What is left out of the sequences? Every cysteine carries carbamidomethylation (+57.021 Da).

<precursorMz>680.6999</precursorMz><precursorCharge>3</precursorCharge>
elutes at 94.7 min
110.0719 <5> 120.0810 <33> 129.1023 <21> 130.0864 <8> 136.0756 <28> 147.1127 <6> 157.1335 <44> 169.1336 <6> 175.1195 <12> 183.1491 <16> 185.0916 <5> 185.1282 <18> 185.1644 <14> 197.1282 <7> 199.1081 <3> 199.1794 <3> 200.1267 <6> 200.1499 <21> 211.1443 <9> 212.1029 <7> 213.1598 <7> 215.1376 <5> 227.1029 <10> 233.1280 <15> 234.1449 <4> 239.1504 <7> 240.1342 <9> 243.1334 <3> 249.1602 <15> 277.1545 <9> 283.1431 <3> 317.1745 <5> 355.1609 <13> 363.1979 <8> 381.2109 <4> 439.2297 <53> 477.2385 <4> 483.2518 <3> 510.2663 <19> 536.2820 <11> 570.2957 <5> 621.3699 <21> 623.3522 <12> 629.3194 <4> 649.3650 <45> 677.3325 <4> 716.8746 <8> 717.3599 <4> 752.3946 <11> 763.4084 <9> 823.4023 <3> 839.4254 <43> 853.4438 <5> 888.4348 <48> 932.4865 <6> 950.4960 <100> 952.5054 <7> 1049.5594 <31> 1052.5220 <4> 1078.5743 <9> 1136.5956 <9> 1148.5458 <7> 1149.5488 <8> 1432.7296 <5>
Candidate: AILYFPEQKPPLFDFSK 99%
Elemental formula: C101H146N20O25
Calculated monoisotopic mass: 2039.0768 Da
Bonds covered: 7 of 16
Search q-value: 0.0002
From protein: Heat shock protein 75 kDa, mitochondrial (LOC550968, A0A7M7RA97)
Protein positions: 337-353
Species: Apis mellifera
Order not shown by the fragments: A1-I2, L3-F5, P6-K9, P11-D14
Peak identities: y1 at 147.1127, y2 at 234.1449, y3 at 381.2109, y7 at 853.4438, y8 at 950.4960, y12 at 1432.7296, y12^2 at 716.8746, b2 at 185.1282, y1-18 at 129.1023, y1-17 at 130.0864, y3-18 at 363.1979, y8-18 at 932.4865, a2 at 157.1335, internal PEQ at 355.1609, internal PEQK at 483.2518, internal PPLFDF at 717.3599, F immonium at 120.0810, Y immonium at 136.0756
Likely also present: LVTEEGFQSPLSEIFSTR/3 at m/z 680.68, with y1 at 175.1195, b2 at 213.1598, y4 at 510.2663, y5 at 623.3522, y6 at 752.3946, y7 at 839.4254, y8 at 952.5054, y9 at 1049.5594, y10 at 1136.5956

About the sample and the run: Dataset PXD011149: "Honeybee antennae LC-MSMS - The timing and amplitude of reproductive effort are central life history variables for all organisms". The specimen is from Apis mellifera. The digest was prepared with trypsin. The instrument in this experiment was Q Exactive.